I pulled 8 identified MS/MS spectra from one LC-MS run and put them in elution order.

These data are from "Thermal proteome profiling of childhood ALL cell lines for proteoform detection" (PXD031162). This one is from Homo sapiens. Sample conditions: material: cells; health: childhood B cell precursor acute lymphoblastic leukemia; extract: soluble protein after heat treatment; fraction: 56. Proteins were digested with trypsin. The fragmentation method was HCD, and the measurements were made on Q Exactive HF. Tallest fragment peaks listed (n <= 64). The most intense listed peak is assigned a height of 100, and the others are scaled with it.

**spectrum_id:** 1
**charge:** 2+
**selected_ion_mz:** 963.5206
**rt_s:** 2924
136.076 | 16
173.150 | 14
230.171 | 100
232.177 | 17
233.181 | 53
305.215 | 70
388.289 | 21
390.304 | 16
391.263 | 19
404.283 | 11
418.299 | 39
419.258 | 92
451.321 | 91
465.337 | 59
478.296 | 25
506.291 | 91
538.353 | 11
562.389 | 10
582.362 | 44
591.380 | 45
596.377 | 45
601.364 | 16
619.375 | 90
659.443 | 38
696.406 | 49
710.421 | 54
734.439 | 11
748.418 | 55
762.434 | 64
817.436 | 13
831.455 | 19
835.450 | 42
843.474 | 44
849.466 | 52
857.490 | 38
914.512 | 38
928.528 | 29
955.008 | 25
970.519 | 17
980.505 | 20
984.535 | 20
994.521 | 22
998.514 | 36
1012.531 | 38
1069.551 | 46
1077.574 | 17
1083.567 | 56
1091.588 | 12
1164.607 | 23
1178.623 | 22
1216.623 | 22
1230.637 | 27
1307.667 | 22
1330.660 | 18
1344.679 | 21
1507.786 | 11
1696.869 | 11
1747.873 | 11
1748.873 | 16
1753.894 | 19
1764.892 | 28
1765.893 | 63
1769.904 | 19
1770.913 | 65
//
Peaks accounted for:
* 136.076 = imm(Y)
* 305.215 = cleaved tag
* 391.263 = a1+
* 419.258 = b1+
* 451.321 = y1+
* 478.296 = a2+
* 506.291 = b2+
* 582.362 = y2+
* 591.380 = a3+
* 601.364 = b3-H2O+
* 619.375 = b3+
* 696.406 = y3+
* 734.439 = a4+
* 762.434 = b4+
* 831.455 = b5-H2O+
* 843.474 = y4+
* 849.466 = b5+
* 914.512 = y5+
* 955.008 = parent-NH3++
* 984.535 = a6+
* 994.521 = b6-H2O+
* 1012.531 = b6+
* 1077.574 = y6+
* 1083.567 = b7+
* 1164.607 = y7+
* 1230.637 = b8+
* 1307.667 = y8+
* 1344.679 = b9+
* 1507.786 = y10+
Peptide matches:
1) (tmtpro)-NSLE(me)SYAFNMK(tmtpro), 0.85
Protein's organism: Homo sapiens

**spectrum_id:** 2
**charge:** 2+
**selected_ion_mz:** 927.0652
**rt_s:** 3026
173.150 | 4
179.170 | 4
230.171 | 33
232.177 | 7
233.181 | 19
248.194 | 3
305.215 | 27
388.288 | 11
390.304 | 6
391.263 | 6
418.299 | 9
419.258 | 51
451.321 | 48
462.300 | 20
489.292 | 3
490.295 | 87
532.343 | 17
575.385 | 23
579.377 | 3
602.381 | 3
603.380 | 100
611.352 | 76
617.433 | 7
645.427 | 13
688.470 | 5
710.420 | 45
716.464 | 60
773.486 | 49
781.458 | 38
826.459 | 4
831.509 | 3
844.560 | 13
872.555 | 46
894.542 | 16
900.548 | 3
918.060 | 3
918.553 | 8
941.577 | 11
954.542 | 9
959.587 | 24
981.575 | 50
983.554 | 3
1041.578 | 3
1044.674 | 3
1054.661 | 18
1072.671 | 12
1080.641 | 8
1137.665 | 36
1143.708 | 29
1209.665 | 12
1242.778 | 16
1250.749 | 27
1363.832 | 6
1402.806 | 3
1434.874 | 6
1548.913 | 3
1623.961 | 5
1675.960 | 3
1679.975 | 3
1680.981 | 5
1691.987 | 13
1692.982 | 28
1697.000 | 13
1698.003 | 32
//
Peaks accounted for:
* 305.215 = cleaved tag
* 391.263 = a1+
* 419.258 = b1+
* 451.321 = y1+
* 462.300 = a2+
* 490.295 = b2+
* 575.385 = a3+
* 603.380 = b3+
* 611.352 = y2+
* 688.470 = a4+
* 710.420 = y3+
* 716.464 = b4+
* 773.486 = b5+
* 781.458 = y4+
* 844.560 = a6+
* 872.555 = b6+
* 894.542 = y5+
* 918.060 = parent-H2O++
* 918.553 = parent-NH3++
* 941.577 = b7-H2O+
* 959.587 = b7+
* 981.575 = y6+
* 1044.674 = a8+
* 1054.661 = b8-H2O+
* 1072.671 = b8+
* 1080.641 = y7+
* 1137.665 = y8+
* 1143.708 = b9+
* 1242.778 = b10+
* 1250.749 = y9+
* 1363.832 = y10+
* 1402.806 = b11+
* 1434.874 = y11+
Peptide matches:
1) (tmtpro)-NAILGVSLAVC(cam)K(tmtpro), 0.99

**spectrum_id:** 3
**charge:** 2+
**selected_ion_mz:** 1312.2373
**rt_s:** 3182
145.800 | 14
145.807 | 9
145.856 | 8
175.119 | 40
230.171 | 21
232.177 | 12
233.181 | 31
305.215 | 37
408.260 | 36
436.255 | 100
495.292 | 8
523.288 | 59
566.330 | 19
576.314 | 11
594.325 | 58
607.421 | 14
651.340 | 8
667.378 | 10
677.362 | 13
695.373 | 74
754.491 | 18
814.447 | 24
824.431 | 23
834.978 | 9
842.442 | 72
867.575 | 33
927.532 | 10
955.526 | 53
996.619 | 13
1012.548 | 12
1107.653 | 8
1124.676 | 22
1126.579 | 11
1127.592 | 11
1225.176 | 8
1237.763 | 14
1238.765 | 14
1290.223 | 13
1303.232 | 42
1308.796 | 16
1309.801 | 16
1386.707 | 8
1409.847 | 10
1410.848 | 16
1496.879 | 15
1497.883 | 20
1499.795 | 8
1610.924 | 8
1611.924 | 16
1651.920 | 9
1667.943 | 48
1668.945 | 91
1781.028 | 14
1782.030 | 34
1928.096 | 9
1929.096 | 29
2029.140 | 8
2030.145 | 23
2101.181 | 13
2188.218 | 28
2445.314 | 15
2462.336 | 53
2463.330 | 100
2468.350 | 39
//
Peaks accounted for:
* 175.119 = y1+
* 305.215 = cleaved tag
* 408.260 = a1+
* 436.255 = b1+
* 495.292 = a2+
* 523.288 = b2+
* 566.330 = a3+
* 576.314 = b3-H2O+
* 594.325 = b3+
* 607.421 = y2+
* 667.378 = a4+
* 677.362 = b4-H2O+
* 695.373 = b4+
* 754.491 = y3+
* 814.447 = a5+
* 824.431 = b5-H2O+
* 842.442 = b5+
* 867.575 = y4+
* 927.532 = a6+
* 955.526 = b6+
* 996.619 = y5+
* 1012.548 = b7+
* 1107.653 = y6-NH3+
* 1124.676 = y6+
* 1237.763 = y7+
* 1238.765 = y7+ 13C
* 1303.232 = parent-NH3++
* 1308.796 = y8+
* 1309.801 = y8+ 13C
* 1409.847 = y9+
* 1410.848 = y9+ 13C
* 1496.879 = y10+
* 1497.883 = y10+ 13C
* 1610.924 = y11+
* 1611.924 = y11+ 13C
* 1667.943 = y12+
* 1668.945 = y12+ 13C
* 1781.028 = y13+
* 1782.030 = y13+ 13C
* 1928.096 = y14+
* 1929.096 = y14+ 13C
* 2029.140 = y15+
* 2030.145 = y15+ 13C
Peptide matches:
1) (tmtpro)-MSATFIGNSTAIQELFK(tmtpro)R as its M+1 isotope, 0.95

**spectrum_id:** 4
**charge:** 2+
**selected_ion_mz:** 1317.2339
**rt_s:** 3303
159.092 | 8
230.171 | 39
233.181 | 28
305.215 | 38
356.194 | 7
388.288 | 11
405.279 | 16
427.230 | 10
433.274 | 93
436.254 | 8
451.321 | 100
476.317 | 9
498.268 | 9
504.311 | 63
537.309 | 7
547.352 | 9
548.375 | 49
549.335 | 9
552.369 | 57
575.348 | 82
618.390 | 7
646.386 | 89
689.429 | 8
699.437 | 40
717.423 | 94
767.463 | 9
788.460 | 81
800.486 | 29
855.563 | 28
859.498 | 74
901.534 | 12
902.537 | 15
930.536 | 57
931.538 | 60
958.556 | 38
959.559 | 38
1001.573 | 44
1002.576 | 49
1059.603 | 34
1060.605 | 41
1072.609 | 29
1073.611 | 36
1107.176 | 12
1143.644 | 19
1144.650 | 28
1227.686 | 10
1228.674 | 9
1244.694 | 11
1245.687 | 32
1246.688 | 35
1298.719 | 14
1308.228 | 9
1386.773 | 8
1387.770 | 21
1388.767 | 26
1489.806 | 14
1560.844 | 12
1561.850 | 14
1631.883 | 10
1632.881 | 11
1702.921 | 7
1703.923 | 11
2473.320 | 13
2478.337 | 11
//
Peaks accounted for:
* 159.092 = imm(W)
* 305.215 = cleaved tag
* 405.279 = a1+
* 433.274 = b1+
* 451.321 = y1+
* 476.317 = a2+
* 504.311 = b2+
* 547.352 = a3+
* 552.369 = y2+
* 575.348 = b3+
* 618.390 = a4+
* 646.386 = b4+
* 689.429 = a5+
* 699.437 = y3+
* 717.423 = b5+
* 788.460 = b6+
* 800.486 = y4+
* 859.498 = b7+
* 901.534 = y5+
* 902.537 = a8+
* 930.536 = b8+
* 931.538 = b8+ 13C
* 958.556 = y6+
* 959.559 = y6+ 13C
* 1001.573 = b9+
* 1002.576 = b9+ 13C
* 1059.603 = y7+
* 1060.605 = y7+ 13C
* 1072.609 = b10+
* 1073.611 = b10+ 13C
* 1143.644 = b11+
* 1144.650 = b11+ 13C
* 1244.694 = b12+
* 1245.687 = y8+
* 1246.688 = y8+ 13C
* 1386.773 = b14+
* 1387.770 = b14+ 13C
* 1388.767 = b14+ 13C2
Peptide matches:
1) (tmtpro)-QAAAAAAAAAATAAWTGTTFTK(tmtpro) as its M+2 isotope, 0.99
Protein's organism: Homo sapiens

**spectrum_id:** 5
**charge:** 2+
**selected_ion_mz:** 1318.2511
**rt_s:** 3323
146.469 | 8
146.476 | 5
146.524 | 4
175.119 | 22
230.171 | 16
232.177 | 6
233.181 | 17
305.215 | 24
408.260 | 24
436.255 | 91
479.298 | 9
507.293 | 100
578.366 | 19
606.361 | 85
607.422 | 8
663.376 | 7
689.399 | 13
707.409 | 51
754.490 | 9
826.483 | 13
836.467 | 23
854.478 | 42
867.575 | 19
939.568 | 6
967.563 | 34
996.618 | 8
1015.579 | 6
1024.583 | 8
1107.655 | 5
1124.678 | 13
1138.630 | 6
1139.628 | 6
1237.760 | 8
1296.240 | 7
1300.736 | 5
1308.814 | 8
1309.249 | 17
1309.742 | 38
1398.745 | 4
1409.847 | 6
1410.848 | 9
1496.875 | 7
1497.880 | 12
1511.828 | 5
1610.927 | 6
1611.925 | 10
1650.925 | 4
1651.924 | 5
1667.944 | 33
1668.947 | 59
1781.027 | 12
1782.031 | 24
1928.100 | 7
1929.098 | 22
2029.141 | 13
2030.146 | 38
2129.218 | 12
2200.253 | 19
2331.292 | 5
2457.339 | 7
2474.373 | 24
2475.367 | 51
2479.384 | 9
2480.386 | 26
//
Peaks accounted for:
* 175.119 = y1+
* 305.215 = cleaved tag
* 408.260 = a1+
* 436.255 = b1+
* 479.298 = a2+
* 507.293 = b2+
* 578.366 = a3+
* 606.361 = b3+
* 607.422 = y2+
* 689.399 = b4-H2O+
* 707.409 = b4+
* 754.490 = y3+
* 826.483 = a5+
* 836.467 = b5-H2O+
* 854.478 = b5+
* 867.575 = y4+
* 939.568 = a6+
* 967.563 = b6+
* 996.618 = y5+
* 1024.583 = b7+
* 1107.655 = y6-NH3+
* 1124.678 = y6+
* 1138.630 = b8+
* 1139.628 = b8+ 13C
* 1237.760 = y7+
* 1309.249 = parent-NH3++
* 1309.742 = parent-NH3++ 13C
* 1409.847 = y9+
* 1410.848 = y9+ 13C
* 1496.875 = y10+
* 1497.880 = y10+ 13C
* 1610.927 = y11+
* 1611.925 = y11+ 13C
* 1650.925 = y12-NH3+
* 1651.924 = y12-NH3+ 13C
* 1667.944 = y12+
* 1668.947 = y12+ 13C
* 1781.027 = y13+
* 1782.031 = y13+ 13C
* 1928.100 = y14+
* 1929.098 = y14+ 13C
* 2029.141 = y15+
* 2030.146 = y15+ 13C
Peptide matches:
1) (tmtpro)-MAVTFIGNSTAIQELFK(tmtpro)R as its M+1 isotope, 0.98
Protein's organism: Homo sapiens

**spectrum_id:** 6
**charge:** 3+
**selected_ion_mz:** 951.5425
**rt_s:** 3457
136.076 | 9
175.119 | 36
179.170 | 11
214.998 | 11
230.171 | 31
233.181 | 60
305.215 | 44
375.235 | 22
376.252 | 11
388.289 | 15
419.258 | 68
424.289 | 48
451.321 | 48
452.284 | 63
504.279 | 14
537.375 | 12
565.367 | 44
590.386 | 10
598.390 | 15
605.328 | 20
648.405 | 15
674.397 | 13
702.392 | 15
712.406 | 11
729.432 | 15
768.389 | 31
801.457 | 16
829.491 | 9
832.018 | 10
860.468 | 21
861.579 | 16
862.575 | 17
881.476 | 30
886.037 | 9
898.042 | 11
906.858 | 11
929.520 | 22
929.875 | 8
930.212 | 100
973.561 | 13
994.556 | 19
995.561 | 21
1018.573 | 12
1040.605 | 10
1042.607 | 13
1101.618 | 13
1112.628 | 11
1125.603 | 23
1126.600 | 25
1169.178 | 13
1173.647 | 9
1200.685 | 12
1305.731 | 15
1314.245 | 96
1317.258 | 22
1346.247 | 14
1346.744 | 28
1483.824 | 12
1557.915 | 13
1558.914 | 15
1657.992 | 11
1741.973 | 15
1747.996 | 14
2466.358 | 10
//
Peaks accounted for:
* 136.076 = imm(Y)
* 175.119 = y1+
* 305.215 = cleaved tag
* 375.235 = y3+
* 424.289 = a1+
* 452.284 = b1+
* 504.279 = y4+
* 537.375 = a2+
* 565.367 = b2+
* 605.328 = y5+
* 648.405 = b3-CH4SO+
* 712.406 = b3+
* 768.389 = y6+
* 881.476 = y7+
* 929.520 = b11++
* 929.875 = parent-CH4SO+++
* 930.212 = parent-CH4SO+++ 13C
* 994.556 = y8+
* 995.561 = y8+ 13C
* 1018.573 = b7-CH4SO+
* 1042.607 = b13++
* 1125.603 = y9+
* 1126.600 = y9+ 13C
* 1200.685 = y18++
* 1557.915 = y10+
* 1558.914 = y10+ 13C
Peptide matches:
1) (tmtpro)-FLM(ox)ANGQLVK(tmtpro)MLLYTEVTR as its M+1 isotope, 0.98

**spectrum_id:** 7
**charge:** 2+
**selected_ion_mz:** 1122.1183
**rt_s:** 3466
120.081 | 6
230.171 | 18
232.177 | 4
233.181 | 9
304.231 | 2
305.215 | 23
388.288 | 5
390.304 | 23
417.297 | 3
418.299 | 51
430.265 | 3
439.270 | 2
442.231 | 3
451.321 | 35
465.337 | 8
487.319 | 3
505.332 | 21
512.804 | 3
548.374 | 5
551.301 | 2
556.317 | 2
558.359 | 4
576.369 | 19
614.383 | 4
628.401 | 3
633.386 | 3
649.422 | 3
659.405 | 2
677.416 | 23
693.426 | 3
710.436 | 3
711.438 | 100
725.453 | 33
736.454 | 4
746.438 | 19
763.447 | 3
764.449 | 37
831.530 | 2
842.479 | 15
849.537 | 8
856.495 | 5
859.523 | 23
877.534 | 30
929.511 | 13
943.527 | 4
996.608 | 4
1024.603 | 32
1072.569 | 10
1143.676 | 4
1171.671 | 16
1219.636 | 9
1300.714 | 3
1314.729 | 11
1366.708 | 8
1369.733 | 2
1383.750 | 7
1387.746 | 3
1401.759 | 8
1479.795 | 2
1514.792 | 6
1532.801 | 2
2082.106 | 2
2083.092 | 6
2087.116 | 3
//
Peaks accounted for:
* 120.081 = imm(F)
* 305.215 = cleaved tag
* 390.304 = a1+
* 418.299 = b1+
* 451.321 = y1+
* 487.319 = b2-H2O+
* 505.332 = b2+
* 548.374 = a3+
* 558.359 = b3-H2O+
* 576.369 = b3+
* 614.383 = y2+
* 649.422 = a4+
* 659.405 = b4-H2O+
* 677.416 = b4+
* 693.426 = y3-H2O+
* 711.438 = y3+
* 736.454 = a5+
* 746.438 = b5-H2O+
* 764.449 = b5+
* 842.479 = y4+
* 849.537 = a6+
* 859.523 = b6-H2O+
* 877.534 = b6+
* 929.511 = y5+
* 996.608 = a7+
* 1024.603 = b7+
* 1072.569 = y6+
* 1143.676 = a8+
* 1171.671 = b8+
* 1219.636 = y7+
* 1314.729 = b9+
* 1366.708 = y8+
* 1383.750 = b10-H2O+
* 1401.759 = b10+
* 1479.795 = y9+
* 1514.792 = b11-H2O+
* 1532.801 = b11+
Peptide matches:
1) (tmtpro)-ISATSIFFE(me)SMPYK(tmtpro), 0.90

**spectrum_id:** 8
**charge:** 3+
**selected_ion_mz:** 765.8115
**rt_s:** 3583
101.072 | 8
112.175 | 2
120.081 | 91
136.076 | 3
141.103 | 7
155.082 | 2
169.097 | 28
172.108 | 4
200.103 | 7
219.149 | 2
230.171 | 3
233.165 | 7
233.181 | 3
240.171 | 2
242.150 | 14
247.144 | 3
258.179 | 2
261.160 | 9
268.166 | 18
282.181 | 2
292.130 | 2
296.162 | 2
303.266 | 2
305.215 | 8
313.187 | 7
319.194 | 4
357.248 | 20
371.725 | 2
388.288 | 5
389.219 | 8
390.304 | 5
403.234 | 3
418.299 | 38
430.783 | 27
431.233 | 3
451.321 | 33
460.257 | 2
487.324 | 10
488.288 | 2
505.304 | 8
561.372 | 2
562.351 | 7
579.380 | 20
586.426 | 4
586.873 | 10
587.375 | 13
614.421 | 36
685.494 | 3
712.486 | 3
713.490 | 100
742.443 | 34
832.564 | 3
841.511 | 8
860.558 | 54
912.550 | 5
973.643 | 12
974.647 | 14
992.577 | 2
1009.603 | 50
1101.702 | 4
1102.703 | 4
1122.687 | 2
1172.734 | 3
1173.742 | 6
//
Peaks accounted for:
* 101.072 = imm(Q)
* 120.081 = imm(F)
* 136.076 = imm(Y)
* 141.103 = PA-CO internal
* 169.097 = PA internal
* 172.108 = QA-CO internal
* 200.103 = QA internal
* 219.149 = VF-CO internal
* 233.165 = FL-CO internal
* 242.150 = LQ internal
* 247.144 = VF internal
* 261.160 = FL internal
* 268.166 = PAV internal
* 282.181 = AIP internal
* 292.130 = YQ internal
* 305.215 = cleaved tag
* 313.187 = LQA internal
* 371.725 = y3++
* 389.219 = FLQ internal
* 390.304 = a1+
* 418.299 = b1+
* 451.321 = y1+
* 460.257 = FLQA internal
* 488.288 = VFLQ internal
* 505.304 = y6++
* 561.372 = y2-H2O+
* 562.351 = y2-NH3+
* 579.380 = y2+
* 586.426 = a3+
* 614.421 = b3+
* 685.494 = a4+
* 713.490 = b4+
* 742.443 = y3+
* 832.564 = a5+
* 841.511 = y4+
* 860.558 = b5+
* 912.550 = y5+
* 973.643 = b6+
* 974.647 = b6+ 13C
* 992.577 = y6-NH3+
* 1009.603 = y6+
* 1101.702 = b7+
* 1102.703 = b7+ 13C
* 1122.687 = y7+
* 1172.734 = b8+
* 1173.742 = b8+ 13C
Peptide matches:
1) (tmtpro)-LPVVFLQAIPAVYQK(tmtpro) as its M+1 isotope, 0.99
Protein's organism: Homo sapiens